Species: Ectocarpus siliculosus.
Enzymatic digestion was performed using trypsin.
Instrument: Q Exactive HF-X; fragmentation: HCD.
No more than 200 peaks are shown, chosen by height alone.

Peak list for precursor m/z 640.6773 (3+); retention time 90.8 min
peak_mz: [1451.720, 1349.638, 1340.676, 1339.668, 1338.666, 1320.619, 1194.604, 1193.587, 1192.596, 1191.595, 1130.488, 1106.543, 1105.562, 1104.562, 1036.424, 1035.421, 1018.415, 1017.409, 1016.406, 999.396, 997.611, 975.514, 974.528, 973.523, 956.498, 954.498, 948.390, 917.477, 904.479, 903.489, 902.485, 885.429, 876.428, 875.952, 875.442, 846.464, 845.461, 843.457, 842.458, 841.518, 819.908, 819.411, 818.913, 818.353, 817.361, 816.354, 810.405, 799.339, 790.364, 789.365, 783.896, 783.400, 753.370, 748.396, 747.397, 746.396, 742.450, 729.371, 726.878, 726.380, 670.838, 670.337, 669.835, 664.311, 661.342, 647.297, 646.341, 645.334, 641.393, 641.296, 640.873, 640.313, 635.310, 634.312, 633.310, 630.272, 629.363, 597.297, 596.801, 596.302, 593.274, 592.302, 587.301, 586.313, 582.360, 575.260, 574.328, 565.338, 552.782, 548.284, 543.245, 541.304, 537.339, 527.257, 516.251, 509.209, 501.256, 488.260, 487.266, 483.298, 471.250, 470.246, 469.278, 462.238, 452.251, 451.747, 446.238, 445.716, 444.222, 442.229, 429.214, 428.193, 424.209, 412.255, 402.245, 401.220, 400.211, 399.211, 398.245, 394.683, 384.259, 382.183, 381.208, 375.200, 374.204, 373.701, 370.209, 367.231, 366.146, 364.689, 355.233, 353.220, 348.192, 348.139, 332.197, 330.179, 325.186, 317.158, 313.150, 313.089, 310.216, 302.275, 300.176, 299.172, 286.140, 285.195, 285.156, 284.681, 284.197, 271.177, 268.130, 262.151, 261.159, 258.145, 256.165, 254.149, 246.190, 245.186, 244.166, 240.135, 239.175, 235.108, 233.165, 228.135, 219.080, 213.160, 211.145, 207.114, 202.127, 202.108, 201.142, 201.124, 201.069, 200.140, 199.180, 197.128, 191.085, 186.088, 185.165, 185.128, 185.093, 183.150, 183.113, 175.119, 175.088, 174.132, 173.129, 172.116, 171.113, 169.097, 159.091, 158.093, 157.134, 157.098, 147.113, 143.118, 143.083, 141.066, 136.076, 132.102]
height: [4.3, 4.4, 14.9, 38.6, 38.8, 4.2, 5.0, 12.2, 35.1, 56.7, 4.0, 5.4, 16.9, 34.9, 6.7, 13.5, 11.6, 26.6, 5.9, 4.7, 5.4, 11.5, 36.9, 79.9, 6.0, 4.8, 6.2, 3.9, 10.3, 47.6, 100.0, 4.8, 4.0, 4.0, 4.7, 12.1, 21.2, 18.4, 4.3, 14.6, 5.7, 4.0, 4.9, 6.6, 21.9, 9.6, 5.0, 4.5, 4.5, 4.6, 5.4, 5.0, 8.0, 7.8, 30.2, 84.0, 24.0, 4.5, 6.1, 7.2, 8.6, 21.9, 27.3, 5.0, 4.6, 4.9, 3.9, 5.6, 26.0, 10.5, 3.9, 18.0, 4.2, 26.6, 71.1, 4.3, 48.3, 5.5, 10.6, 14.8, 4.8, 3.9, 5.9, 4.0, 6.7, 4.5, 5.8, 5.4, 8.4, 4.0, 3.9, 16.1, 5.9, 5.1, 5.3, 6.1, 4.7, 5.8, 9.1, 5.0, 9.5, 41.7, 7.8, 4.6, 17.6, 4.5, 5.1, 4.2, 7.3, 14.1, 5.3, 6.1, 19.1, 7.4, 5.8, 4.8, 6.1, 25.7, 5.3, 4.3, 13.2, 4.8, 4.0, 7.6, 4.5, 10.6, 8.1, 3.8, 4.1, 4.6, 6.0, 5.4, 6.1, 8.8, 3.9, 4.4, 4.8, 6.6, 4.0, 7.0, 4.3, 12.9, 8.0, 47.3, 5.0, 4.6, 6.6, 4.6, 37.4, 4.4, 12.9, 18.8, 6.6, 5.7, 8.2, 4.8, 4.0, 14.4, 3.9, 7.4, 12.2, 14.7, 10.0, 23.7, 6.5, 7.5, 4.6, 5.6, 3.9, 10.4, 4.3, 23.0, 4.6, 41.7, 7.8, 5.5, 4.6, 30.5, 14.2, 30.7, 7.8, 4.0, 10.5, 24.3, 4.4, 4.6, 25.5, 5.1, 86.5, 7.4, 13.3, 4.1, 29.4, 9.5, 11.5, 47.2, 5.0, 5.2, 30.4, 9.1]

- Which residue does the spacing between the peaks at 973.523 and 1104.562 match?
  Observed 131.039, residue mass 131.040, matched to methionine (M).

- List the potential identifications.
  VALANIFSMAGVLYAHSR (0.99)

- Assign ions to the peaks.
  902.485 is y8 | 171.113 is b2 | 746.396 is y6 | 973.523 is y9 | 633.310 is y5 | 1191.595 is y11 | 903.489 is y8 13C | 299.172 is int(LAN) | 143.118 is a2 | 470.246 is y4 | 200.140 is int(NI-CO) | 1338.666 is y12 | 1339.668 is y12 13C | 284.197 is b3 | 974.528 is y9 13C | 1192.596 is y11 13C | 1104.562 is y10 | 185.128 is int(AL) | 186.088 is int(AN) | 136.076 is Y immonium | 747.397 is y6 13C | 157.134 is int(AL-CO) | 669.835 is y12^2 | 634.312 is y5 13C | 399.211 is y3 | 175.119 is y1 | 228.135 is int(NI) | 670.337 is y12^2 13C | 845.461 is y7 | 262.151 is y2 | 452.251 is b5-NH3 | 1105.562 is y10 13C | 1340.676 is y12 13C2 | 596.302 is y11^2 | 235.108 is int(FS) | 185.165 is int(VL-CO) | 846.464 is y7 13C | 596.801 is y11^2 13C | 373.701 is y6^2 | 233.165 is int(IF-CO) | 471.250 is y4 13C | 157.098 is int(GV) | 487.266 is y9^2 | 348.139 is int(FSM-H2O) | 670.838 is y12^2 13C2 | 552.782 is y10^2 | 256.165 is int(ALA) | 370.209 is int(ALAN) | 300.176 is int(LAN) 13C | 469.278 is b5 | 748.396 is y6 13C2 | 375.200 is int(NIF) | 213.160 is int(VL) | 412.255 is int(LANI) | 726.380 is y13^2 | 582.360 is b6 | 261.159 is int(IF) | 317.158 is y5^2 | 219.080 is int(SM) | 726.878 is y13^2 13C | 400.211 is y3 13C | 348.192 is int(IFS) | 956.498 is y9-NH3 | 355.233 is b4 | 587.301 is y11-H2O^2 | 819.908 is y15^2 13C2 | 207.114 is int(FS-CO) | 597.297 is y11^2 13C2 | 565.338 is b6-NH3 | 783.896 is y14^2 13C | 172.116 is b2 13C | 446.238 is int(ANIF) | 810.405 is y15-NH3^2 | 783.400 is y14^2 | 818.913 is y15^2 | 382.183 is y3-NH3 | 201.069 is int(SM-H2O) | 191.085 is int(SM-CO) | 462.238 is int(NIFS) | 374.204 is y6^2 13C | 729.371 is y6-NH3 | 451.747 is y8^2 | 330.179 is int(IFS-H2O) | 201.142 is int(NI-CO) 13C | 635.310 is y5 13C2 | 158.093 is y1-NH3 | 366.146 is int(FSM) | 819.411 is y15^2 13C

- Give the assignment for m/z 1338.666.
  m/z 1338.666 corresponds to y12, i.e. the last 12 residues (FSMAGVLYAHSR), charge 1+.

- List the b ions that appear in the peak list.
  b2, b3, b4, b5 and b6.